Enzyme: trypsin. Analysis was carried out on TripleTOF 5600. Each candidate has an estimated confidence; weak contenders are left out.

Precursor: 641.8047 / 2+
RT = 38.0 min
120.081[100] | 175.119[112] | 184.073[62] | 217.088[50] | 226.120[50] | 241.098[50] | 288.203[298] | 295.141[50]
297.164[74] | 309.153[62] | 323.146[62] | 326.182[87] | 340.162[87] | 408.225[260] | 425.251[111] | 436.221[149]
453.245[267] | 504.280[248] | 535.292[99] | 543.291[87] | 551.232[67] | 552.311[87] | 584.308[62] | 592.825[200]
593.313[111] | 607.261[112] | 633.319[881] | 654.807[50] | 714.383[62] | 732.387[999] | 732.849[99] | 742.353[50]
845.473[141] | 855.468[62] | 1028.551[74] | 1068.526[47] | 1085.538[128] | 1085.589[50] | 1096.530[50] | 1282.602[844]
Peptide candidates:
* VGS(+79.97)NLVESEIR (99%)
Formula: C50H88N15O22P
Calculated mass: 1281.5966 Da
Mass error: -1.4 ppm
Intensity explained: 62%
Cleavages seen: 6 of 10
Precursor neutral mass: 1281.595 Da
Order not fixed by the main ion series: V1-N4, S8-E9
Ion assignments:
175.119 y1
226.120 b3-H3PO4
288.203 y2
340.162 b4-H3PO4
453.245 b5-H3PO4
504.280 y4
552.311 b6-H3PO4
633.319 y5
714.383 y6-H2O
732.387 y6
845.473 y7
1282.602 precursor